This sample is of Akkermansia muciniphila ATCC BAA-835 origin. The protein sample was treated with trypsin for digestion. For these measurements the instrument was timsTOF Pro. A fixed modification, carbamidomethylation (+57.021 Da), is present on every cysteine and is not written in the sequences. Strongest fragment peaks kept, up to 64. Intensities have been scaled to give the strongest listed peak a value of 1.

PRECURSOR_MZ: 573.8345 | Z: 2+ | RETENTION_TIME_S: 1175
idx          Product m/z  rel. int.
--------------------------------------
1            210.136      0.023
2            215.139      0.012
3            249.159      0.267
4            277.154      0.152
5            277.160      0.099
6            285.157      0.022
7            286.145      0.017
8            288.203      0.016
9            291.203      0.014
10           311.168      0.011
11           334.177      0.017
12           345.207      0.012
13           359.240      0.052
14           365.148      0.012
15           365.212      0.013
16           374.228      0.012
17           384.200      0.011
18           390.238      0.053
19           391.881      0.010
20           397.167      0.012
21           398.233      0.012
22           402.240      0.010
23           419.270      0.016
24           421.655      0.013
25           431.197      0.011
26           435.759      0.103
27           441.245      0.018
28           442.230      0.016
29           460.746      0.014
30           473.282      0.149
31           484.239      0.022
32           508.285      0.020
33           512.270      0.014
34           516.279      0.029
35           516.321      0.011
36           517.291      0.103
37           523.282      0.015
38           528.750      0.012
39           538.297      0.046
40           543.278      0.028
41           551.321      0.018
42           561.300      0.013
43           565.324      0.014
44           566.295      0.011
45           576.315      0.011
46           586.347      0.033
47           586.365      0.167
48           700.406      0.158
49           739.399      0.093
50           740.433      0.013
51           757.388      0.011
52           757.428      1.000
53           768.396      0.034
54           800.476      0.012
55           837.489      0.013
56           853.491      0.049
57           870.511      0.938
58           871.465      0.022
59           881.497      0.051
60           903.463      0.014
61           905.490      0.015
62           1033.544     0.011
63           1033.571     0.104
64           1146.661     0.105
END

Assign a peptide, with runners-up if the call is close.
#1 LYLGNLNALR | 99%

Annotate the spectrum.
ion	m/z
y7	757.428
y8	870.511
a2	249.159
y5	586.365
y6	700.406
b2	277.154
y4	473.282
p	1146.661
y9	1033.571
y8++	435.759
y9++	517.291
b3	390.238
y3	359.240
y8-NH3	853.491
internal LGN	285.157
internal YLG	334.177
y2	288.203
p-NH3++	565.324
b5	561.300